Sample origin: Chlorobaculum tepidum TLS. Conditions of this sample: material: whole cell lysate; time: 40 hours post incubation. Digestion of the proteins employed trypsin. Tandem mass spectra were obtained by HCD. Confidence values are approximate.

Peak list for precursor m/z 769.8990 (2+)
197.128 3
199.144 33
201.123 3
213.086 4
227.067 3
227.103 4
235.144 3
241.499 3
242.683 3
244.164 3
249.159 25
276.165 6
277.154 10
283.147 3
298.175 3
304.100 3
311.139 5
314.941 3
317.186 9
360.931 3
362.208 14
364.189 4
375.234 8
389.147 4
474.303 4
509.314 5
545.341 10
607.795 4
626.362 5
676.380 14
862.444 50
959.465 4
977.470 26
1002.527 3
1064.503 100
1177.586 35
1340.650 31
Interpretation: VVYLSDGEMAVVTR (99%)
Modified residues: none; Elemental formula: C67H111N17O22S; Calculated mass: 1537.7810 Da; Matched intensity: 84%; Bonds covered: 10 of 13; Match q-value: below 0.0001; Protein: Glutamine--fructose-6-phosphate aminotransferase [isomerizing] (glmS, Q8KG38); Location: 209-222; Species: Chlorobaculum tepidum
Assigned peaks:
197.128 3 ?
199.144 33 b2
201.123 3 internal-LS
213.086 4 ?
227.067 3 ?
227.103 4 ?
235.144 3 ?
241.499 3 ?
242.683 3 ?
244.164 3 ?
249.159 25 internal-YL-CO
276.165 6 y2
277.154 10 internal-YL
283.147 3 ?
298.175 3 ?
304.100 3 ?
311.139 5 ?
314.941 3 ?
317.186 9 ?
360.931 3 ?
362.208 14 b3
364.189 4 internal-YLS
375.234 8 y3
389.147 4 internal-GEMA
474.303 4 y4
509.314 5 ?
545.341 10 y5
607.795 4 ?
626.362 5 ?
676.380 14 y6
862.444 50 y8
959.465 4 y9-H2O
977.470 26 y9
1002.527 3 ?
1064.503 100 y10
1177.586 35 y11
1340.650 31 y12